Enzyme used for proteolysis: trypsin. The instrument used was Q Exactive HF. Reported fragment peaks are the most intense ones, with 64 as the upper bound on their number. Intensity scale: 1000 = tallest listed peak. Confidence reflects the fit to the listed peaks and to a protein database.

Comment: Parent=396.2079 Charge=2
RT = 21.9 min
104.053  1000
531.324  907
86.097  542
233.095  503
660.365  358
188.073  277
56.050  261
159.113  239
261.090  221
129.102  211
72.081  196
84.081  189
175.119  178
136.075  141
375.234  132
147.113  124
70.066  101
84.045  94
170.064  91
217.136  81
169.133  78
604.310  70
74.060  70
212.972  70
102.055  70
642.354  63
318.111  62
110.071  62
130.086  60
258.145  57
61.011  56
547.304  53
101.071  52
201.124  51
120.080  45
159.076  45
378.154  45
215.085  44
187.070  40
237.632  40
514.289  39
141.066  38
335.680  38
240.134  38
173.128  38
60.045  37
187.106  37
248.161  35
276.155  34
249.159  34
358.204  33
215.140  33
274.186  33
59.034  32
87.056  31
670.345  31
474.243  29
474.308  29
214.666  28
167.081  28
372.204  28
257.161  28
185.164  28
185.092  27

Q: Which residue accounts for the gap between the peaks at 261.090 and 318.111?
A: The step is 57.021; glycine (G) has residue mass 57.021 and matches it.

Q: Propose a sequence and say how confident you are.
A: MEGVTVR, confident

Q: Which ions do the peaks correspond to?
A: immonium M (104.05), y5 (531.32), a2 (233.10), y6 (660.37), b2 (261.09), immonium V (72.08), y1 (175.12), y3 (375.23), immonium E-H2O (84.05), immonium T (74.06), immonium E (102.06), y6-H2O (642.35), b3 (318.11), GVT internal (258.15), VT internal (201.12), EG-CO internal (159.08), EG internal (187.07), GVT-H2O internal (240.13), VT-CO internal (173.13), y3-NH3 (358.20), y2 (274.19), y4 (474.31), y2-NH3 (257.16)

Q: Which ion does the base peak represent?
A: Ion: immonium M. m/z: 104.053. Corresponds to the immonium ion of methionine.

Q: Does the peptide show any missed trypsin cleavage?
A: No site was missed.

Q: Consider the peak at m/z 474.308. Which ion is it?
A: At m/z 474.308 the ion is y4, which denotes the last 4 residues (VTVR), charge 1+.